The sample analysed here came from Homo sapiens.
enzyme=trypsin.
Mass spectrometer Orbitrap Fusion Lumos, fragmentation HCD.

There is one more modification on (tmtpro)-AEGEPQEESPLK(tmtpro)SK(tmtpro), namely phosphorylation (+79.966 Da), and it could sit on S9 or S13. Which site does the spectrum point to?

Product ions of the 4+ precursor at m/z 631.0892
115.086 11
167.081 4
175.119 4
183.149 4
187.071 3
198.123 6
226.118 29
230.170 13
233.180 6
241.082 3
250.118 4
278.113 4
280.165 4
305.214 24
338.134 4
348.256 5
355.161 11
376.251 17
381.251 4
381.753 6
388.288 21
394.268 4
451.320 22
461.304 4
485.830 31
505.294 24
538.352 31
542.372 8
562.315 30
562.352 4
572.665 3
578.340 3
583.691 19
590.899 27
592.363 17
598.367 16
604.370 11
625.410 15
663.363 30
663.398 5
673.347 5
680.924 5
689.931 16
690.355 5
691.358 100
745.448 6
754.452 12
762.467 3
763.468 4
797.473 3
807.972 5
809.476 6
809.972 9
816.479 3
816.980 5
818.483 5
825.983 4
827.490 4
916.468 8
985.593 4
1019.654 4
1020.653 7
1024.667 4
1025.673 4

It sits on S9: (tmtpro)-AEGEPQEES(ph)PLK(tmtpro)SK(tmtpro). Compatible with y3²⁺ at 485.830, y2 at 538.352 and y5²⁺ at 590.899: S9. Not compatible: S13.

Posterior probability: 99%
Labelled peaks:
187.071,internal EG
198.123,internal PQ-CO
226.118,internal PQ
305.214,whole tag
348.256,a1
355.161,internal EPQ
376.251,b1
394.268,y5³⁺
451.320,y1
485.830,y3²⁺
505.294,b2
538.352,y2
542.372,y4²⁺
562.315,b3
590.899,y5²⁺
625.410,y6-H3PO4²⁺
663.363,a4
673.347,b4-H2O
689.931,y7-H3PO4²⁺
691.358,b4
754.452,y8-H3PO4²⁺
818.483,y9-H3PO4²⁺
916.468,b6